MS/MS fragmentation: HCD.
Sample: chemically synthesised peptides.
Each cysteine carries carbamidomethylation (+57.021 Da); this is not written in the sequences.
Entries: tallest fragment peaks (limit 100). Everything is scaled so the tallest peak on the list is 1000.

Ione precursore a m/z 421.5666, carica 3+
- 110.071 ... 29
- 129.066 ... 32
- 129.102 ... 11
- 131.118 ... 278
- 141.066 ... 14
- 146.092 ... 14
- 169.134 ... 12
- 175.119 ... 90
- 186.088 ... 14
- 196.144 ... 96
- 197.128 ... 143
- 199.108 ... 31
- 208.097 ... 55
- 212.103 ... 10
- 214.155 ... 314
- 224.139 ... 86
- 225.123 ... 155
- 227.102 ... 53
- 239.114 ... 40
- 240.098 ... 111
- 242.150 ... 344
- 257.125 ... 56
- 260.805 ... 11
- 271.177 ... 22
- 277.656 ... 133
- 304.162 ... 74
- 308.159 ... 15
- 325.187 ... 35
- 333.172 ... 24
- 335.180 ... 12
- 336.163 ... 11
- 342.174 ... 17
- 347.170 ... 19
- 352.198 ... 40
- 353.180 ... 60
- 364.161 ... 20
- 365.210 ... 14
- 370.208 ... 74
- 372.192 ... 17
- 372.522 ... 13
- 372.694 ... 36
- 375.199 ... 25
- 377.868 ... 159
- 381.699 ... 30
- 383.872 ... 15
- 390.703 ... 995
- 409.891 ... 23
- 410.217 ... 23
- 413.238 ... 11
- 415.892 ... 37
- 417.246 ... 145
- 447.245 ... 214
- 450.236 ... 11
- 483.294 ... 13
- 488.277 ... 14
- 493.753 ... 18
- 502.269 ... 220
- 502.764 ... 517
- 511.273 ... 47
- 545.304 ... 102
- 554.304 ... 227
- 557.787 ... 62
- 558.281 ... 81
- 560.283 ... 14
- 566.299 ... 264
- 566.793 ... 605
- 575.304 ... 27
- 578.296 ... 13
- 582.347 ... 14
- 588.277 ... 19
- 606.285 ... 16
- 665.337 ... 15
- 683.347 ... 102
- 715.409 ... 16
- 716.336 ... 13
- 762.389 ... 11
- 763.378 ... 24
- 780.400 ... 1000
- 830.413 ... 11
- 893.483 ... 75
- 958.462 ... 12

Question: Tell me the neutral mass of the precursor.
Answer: With 1.00728 as the proton mass, (m/z − 1.00728) × 3 = 1261.678 Da.

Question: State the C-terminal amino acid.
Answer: Arginine, R.

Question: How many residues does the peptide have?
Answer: Length: 10 residues.

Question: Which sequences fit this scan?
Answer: LQQLPEHLER (99%)

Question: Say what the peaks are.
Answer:
y1: 175.119
y2: 304.162
y3: 417.246
y4: 554.304
y4 2+: 277.656
y5: 683.347
y5 2+: 342.174
y6: 780.400
y6 2+: 390.703
y7: 893.483
y7 2+: 447.245
y8 2+: 511.273
y9 2+: 575.304
y9 3+: 383.872
b2: 242.150
b3: 370.208
b4: 483.294
y5-H2O: 665.337
y5-H2O 2+: 333.172
y6-H2O: 762.389
y6-NH3: 763.378
y6-H2O 2+: 381.699
y8-H2O 2+: 502.269
y8-NH3 2+: 502.764
y9-H2O 2+: 566.299
y9-NH3 2+: 566.793
b2-H2O: 224.139
b2-NH3: 225.123
b3-H2O: 352.198
b3-NH3: 353.180
a2: 214.155
precursor-NH3 3+: 415.892
internal PE-CO: 199.108
internal PE: 227.102
internal QQ: 257.125
internal PEH: 364.161
internal PEHLE: 606.285
imm(H): 110.071